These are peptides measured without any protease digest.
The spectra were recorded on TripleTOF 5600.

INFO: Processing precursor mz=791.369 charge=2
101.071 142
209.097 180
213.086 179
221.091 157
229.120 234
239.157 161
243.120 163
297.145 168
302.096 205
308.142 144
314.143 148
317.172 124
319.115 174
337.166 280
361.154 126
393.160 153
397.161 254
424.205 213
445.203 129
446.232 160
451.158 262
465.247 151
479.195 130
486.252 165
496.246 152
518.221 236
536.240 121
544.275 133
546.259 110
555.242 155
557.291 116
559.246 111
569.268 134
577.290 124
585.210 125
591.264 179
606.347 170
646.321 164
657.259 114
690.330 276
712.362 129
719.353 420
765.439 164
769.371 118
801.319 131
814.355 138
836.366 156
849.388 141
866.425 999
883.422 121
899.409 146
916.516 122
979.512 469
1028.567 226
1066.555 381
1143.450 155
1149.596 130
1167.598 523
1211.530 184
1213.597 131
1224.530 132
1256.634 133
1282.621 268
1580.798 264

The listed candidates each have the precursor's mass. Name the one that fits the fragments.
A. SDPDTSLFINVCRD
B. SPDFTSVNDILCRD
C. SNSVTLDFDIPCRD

SDPDTSLFINVCRD, candidate A. Matched b and y ions by option: 8 for A, 2 for B and 1 for C.

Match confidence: confident, 99%
Assigned peaks:
* 866.425 = y(7)
* 1167.598 = y(10)
* 979.512 = y(8)
* 719.353 = y(6)
* 1066.555 = y(9)
* 690.330 = y(12) 2+
* 1282.621 = y(11)
* 393.160 = y(3)
* 314.143 = internal PDT
* 849.388 = y(7)-NH3
* 1149.596 = y(10)-H2O
* 585.210 = b(6)-H2O